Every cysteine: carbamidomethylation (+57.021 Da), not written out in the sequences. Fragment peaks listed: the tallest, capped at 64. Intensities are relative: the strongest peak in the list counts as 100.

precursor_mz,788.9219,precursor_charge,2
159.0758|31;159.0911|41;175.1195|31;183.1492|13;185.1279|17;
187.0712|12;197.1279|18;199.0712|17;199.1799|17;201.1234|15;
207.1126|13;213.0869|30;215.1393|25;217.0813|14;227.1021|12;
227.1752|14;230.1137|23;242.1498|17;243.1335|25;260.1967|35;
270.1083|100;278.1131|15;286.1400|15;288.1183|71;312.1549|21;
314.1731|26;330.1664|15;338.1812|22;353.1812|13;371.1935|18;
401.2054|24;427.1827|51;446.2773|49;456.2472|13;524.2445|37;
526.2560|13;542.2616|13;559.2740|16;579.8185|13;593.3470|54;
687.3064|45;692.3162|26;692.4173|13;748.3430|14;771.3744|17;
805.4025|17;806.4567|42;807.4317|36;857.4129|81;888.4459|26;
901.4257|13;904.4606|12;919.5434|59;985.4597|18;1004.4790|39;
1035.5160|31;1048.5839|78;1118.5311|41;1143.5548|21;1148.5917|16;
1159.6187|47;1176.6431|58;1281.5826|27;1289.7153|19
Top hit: ASELQELNVFWIK [99%]
Mods: none
Elemental formula: C74H113N17O21
Calculated mass: 1575.8297 Da
Precursor mass error: -0.3 ppm
Matched intensity: 50%
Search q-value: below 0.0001
Observed mass: 1575.829 Da
Fragment annotation:
159.0758|31 <b2>;159.0911|41 <imm W>;175.1195|31 <unassigned>;183.1492|13 <unassigned>;185.1279|17 <unassigned>;
187.0712|12 <unassigned>;197.1279|18 <unassigned>;199.0712|17 <internal-SE-H2O>;199.1799|17 <unassigned>;201.1234|15 <unassigned>;
207.1126|13 <unassigned>;213.0869|30 <unassigned>;215.1393|25 <internal-EL-CO>;217.0813|14 <internal-SE>;227.1021|12 <unassigned>;
227.1752|14 <unassigned>;230.1137|23 <unassigned>;242.1498|17 <internal-LQ>;243.1335|25 <internal-EL>;260.1967|35 <y2>;
270.1083|100 <b3-H2O>;278.1131|15 <unassigned>;286.1400|15 <unassigned>;288.1183|71 <b3>;312.1549|21 <internal-SEL-H2O>;
314.1731|26 <unassigned>;330.1664|15 <internal-SEL>;338.1812|22 <unassigned>;353.1812|13 <internal-ELQ-H2O>;371.1935|18 <internal-ELQ>;
401.2054|24 <b4>;427.1827|51 <unassigned>;446.2773|49 <y3>;456.2472|13 <internal-ELNV>;524.2445|37 <unassigned>;
526.2560|13 <unassigned>;542.2616|13 <unassigned>;559.2740|16 <unassigned>;579.8185|13 <y9-H2O++>;593.3470|54 <y4>;
687.3064|45 <unassigned>;692.3162|26 <unassigned>;692.4173|13 <y5>;748.3430|14 <unassigned>;771.3744|17 <unassigned>;
805.4025|17 <unassigned>;806.4567|42 <y6>;807.4317|36 <unassigned>;857.4129|81 <unassigned>;888.4459|26 <unassigned>;
901.4257|13 <unassigned>;904.4606|12 <unassigned>;919.5434|59 <y7>;985.4597|18 <unassigned>;1004.4790|39 <unassigned>;
1035.5160|31 <unassigned>;1048.5839|78 <y8>;1118.5311|41 <unassigned>;1143.5548|21 <unassigned>;1148.5917|16 <unassigned>;
1159.6187|47 <y9-NH3>;1176.6431|58 <y9>;1281.5826|27 <unassigned>;1289.7153|19 <y10>

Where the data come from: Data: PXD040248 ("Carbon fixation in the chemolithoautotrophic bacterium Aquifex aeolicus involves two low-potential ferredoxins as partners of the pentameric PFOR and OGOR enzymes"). The origin of the sample is Aquifex aeolicus. The sample: strain: VF5; material: cells; medium: SME mineral medium with thiosulfate under H2/CO2; time: late exponential phase; extract: total protein extract (5% SDS), S-Trap digestion. Digested with trypsin. Which instrument and fragmentation? Q Exactive and HCD.